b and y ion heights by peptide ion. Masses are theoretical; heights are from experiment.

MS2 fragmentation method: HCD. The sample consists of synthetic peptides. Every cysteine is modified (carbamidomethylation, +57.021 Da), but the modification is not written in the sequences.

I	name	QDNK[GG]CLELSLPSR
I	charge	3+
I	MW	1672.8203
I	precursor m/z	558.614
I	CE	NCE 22
# Peak m/z, Relative intensity, Annotation
175.119, 200, y1+
180.106, 200, y3++
236.648, 100, y4++
244.093, 200, b2+
336.706, 700, y6++
358.136, 100, b3+
359.204, 5097, y3+
380.656, 200, b5++
401.227, 100, y7++
437.198, 700, b6++
457.769, 200, y8++
472.288, 1800, y4+
501.719, 2500, b7++
537.784, 200, y9++
559.320, 9999, y5+
600.274, 200, b4+
601.777, 900, b9++
658.319, 300, b10++
672.404, 4199, y6+
715.875, 300, y11++
760.304, 300, b5+
773.388, 300, y12++
801.446, 1899, y7+
873.388, 400, b6+
914.531, 300, y8+
1002.431, 800, b7+
1202.547, 100, b9+

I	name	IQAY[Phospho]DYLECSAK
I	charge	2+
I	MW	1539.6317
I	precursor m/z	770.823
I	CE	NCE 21
# Peak m/z, Relative intensity, Annotation
147.113, 600, y1+
242.150, 6498, b2+
305.182, 700, y3+
313.187, 1500, b3+
465.213, 1100, y4+
556.217, 600, b4+
594.255, 1500, y5+
650.252, 900, y10++
671.244, 500, b5+
707.339, 1100, y6+
714.281, 3401, y11++
834.307, 300, b6+
870.403, 1000, y7+
947.391, 600, b7+
985.430, 1200, y8+
1076.434, 600, b8+
1228.459, 2199, y9+
1299.496, 9999, y10+

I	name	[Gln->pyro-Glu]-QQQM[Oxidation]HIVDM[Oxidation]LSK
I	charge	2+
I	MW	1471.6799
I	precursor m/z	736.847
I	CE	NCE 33
# Peak m/z, Relative intensity, Annotation
147.113, 4899, y1+
234.145, 9999, y2+
240.098, 3100, b2+
347.229, 2700, y3+
368.156, 6298, b3+
479.755, 1700, y8++
490.219, 1999, b8++
494.264, 3000, y4+
515.192, 1700, b4+
553.273, 600, y9++
563.736, 900, b9++
609.291, 3501, y5+
652.251, 5297, b5+
708.360, 4299, y6+
765.335, 3899, b6+
821.444, 3300, y7+
864.403, 3300, b7+
958.503, 3100, y8+
979.430, 4099, b8+
1105.538, 400, y9+
1126.466, 2300, b9+
1239.550, 600, b10+
1326.582, 800, b11+

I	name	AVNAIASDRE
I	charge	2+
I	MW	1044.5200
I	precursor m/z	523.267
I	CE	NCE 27
# Peak m/z, Relative intensity, Annotation
171.113, 2099, b2+
285.156, 3000, b3+
304.162, 400, y2+
345.674, 200, y6++
356.193, 4199, b4+
419.188, 400, y3+
438.215, 500, y8++
469.277, 800, b5+
487.749, 100, y9++
506.221, 2400, y4+
540.314, 200, b6+
577.258, 9999, y5+
690.342, 5400, y6+
761.379, 2199, y7+
875.422, 4199, y8+

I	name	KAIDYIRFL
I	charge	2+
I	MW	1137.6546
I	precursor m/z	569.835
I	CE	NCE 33
# Peak m/z, Relative intensity, Annotation
132.102, 200, y1+
200.139, 1300, b2+
279.170, 200, y2+
313.223, 900, b3+
428.250, 700, b4+
430.753, 400, b7++
435.271, 800, y3+
504.287, 100, b8++
548.355, 1100, y4+
591.314, 200, b5+
711.419, 5200, y5+
826.446, 7402, y6+
860.499, 200, b7+
939.530, 8900, y7+
1010.567, 9999, y8+

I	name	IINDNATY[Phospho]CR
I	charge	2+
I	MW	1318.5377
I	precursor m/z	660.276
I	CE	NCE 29
# Peak m/z, Relative intensity, Annotation
175.119, 700, y1+
227.175, 2700, b2+
335.150, 600, y2+
341.218, 600, b3+
456.245, 200, b4+
547.192, 2099, y8++
578.179, 1600, y3+
603.734, 800, y9++
641.325, 200, b6+
679.227, 3701, y4+
750.264, 3000, y5+
864.307, 3100, y6+
979.334, 2600, y7+
1093.377, 9999, y8+
1206.461, 800, y9+

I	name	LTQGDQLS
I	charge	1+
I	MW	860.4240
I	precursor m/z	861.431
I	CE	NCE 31
# Peak m/z, Relative intensity, Annotation
106.050, 1000, y1+
215.139, 1999, b2+
219.134, 1300, y2+
343.198, 1999, b3+
347.193, 2400, y3+
400.219, 4099, b4+
515.246, 8900, b5+
643.305, 9999, b6+
647.299, 5000, y6+
748.347, 1800, y7+
756.389, 5400, b7+

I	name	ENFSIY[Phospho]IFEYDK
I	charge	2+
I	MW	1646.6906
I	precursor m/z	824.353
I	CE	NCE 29
# Peak m/z, Relative intensity, Annotation
147.113, 1000, y1+
244.093, 5297, b2+
262.140, 1600, y2+
391.161, 1000, b3+
425.203, 2600, y3+
478.193, 300, b4+
554.246, 1999, y4+
585.760, 1000, y8++
629.276, 400, y9++
701.314, 3401, y5+
702.810, 400, y10++
814.398, 2800, y6+
1057.428, 9999, y7+
1170.512, 3999, y8+
1257.544, 6801, y9+
1404.612, 1500, y10+

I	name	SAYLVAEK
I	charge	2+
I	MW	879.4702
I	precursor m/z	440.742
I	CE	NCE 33
# Peak m/z, Relative intensity, Annotation
147.113, 3899, y1+
159.076, 4599, b2+
276.155, 3798, y2+
322.140, 2199, b3+
347.193, 9799, y3+
361.708, 300, y6++
435.224, 300, b4+
446.261, 9999, y4+
559.345, 7099, y5+
722.408, 6498, y6+
793.445, 800, y7+